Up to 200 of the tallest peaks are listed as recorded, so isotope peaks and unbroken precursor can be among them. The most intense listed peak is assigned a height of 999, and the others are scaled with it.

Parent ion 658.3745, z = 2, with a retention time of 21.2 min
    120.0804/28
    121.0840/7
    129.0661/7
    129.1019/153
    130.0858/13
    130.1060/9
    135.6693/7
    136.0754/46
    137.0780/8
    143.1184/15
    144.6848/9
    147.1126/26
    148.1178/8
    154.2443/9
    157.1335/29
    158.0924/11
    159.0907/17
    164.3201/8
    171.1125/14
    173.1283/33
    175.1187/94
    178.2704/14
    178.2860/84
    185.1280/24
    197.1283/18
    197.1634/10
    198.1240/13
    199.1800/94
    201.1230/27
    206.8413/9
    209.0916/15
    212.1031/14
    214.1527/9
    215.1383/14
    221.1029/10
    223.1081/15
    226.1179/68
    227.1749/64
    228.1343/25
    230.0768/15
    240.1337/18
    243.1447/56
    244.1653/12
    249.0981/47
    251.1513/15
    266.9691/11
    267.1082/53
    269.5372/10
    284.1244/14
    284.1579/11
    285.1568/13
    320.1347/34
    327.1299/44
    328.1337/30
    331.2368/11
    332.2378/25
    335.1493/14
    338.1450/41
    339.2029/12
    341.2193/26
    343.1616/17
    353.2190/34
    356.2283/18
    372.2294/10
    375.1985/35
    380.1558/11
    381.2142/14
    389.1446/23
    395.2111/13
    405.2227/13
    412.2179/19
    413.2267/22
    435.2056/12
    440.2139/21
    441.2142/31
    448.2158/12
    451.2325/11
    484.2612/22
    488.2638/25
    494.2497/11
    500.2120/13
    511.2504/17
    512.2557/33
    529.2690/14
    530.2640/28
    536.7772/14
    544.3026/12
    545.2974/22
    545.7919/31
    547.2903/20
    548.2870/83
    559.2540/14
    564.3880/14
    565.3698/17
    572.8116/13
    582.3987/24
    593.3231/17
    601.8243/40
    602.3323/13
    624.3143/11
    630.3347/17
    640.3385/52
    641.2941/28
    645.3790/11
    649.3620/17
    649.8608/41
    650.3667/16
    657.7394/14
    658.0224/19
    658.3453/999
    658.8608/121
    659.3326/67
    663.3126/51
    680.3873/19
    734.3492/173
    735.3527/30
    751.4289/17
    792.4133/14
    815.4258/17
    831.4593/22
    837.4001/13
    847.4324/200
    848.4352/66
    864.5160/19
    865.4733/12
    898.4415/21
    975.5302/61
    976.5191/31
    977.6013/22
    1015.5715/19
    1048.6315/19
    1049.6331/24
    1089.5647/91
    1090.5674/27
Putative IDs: {"LLNKLADLMER": "99%"}
PTMs: none | Elemental formula: C57H102N16O17S | Mass error: +1.1 ppm | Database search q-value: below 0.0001 | Observed mass: 1314.734 Da
Ions assigned: y1 (175.1187); y3 (435.2056); y4 (548.2870); y5 (663.3126); y6 (734.3492); y7 (847.4324); y8 (975.5302); y8 2+ (488.2638); y9 (1089.5647); y9 2+ (545.2974); y10 2+ (601.8243); b2 (227.1749); b3 (341.2193); b5 (582.3987); y1-NH3 (158.0924); y9-NH3 2+ (536.7772); y10-NH3 2+ (593.3231); b5-H2O (564.3880); b5-NH3 (565.3698); b7-NH3 (751.4289); b8-NH3 (864.5160); a2 (199.1800); parent-H2O 2+ (649.3620); parent-NH3 2+ (649.8608); int LNK (356.2283); parent-NH3 2+ 13C (650.3667); y6 13C (735.3527); y7 13C (848.4352); y9 13C (1090.5674)

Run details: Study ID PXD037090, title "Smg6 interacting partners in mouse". Organism(s): Mus musculus. Sample conditions: material: chromatoid body from testis; genotype: Smg6 germ-cell conditional knockout (Ngn3-Cre); extract: DDX4 immunoprecipitation (chromatoid body isolation). The enzyme used for digestion was trypsin. The spectra come from LTQ Orbitrap Elite, and fragmentation was by HCD.